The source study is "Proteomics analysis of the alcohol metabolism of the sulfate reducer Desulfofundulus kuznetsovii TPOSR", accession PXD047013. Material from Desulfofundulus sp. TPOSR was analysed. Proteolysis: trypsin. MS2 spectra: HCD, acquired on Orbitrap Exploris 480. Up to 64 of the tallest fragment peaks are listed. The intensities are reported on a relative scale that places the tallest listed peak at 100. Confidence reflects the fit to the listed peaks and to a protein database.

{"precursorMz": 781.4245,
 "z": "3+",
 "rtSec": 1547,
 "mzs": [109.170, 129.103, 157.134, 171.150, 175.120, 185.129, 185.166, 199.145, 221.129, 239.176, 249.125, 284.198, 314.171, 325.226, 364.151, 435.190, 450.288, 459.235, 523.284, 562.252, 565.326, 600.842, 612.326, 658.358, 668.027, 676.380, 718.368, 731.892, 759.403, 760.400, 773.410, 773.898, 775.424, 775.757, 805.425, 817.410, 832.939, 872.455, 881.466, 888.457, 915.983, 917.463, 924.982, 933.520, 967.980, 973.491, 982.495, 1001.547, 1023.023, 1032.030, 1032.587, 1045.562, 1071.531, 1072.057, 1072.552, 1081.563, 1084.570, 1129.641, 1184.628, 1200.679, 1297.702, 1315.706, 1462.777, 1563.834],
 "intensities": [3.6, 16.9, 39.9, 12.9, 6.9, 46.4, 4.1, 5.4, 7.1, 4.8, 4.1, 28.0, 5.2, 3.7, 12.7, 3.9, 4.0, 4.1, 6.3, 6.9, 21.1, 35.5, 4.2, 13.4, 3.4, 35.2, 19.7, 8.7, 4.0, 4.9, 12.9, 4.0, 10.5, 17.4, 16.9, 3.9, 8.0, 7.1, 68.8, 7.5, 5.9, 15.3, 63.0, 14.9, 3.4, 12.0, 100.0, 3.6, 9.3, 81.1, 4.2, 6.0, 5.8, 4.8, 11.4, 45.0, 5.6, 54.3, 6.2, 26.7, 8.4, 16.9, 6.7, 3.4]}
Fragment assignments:
775.757  precursor-NH3 3+
917.463  y8
775.424  precursor-H2O 3+
1297.702  b11
175.120  y1
523.284  y9 2+
1184.628  b10
1045.562  y9
1071.531  b9
1084.570  b19 2+
612.326  y5
185.166  a2
459.235  y8 2+
759.403  y6
ID: LVEDRLSEELLKGTFHKGDR, highly likely, 90%
Modifications: none
Calculated mass: 2341.2390 Da
Precursor error: +5.4 ppm
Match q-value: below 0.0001
Order not fixed by the main ion series: L1-E9, G13-T14, H16-D19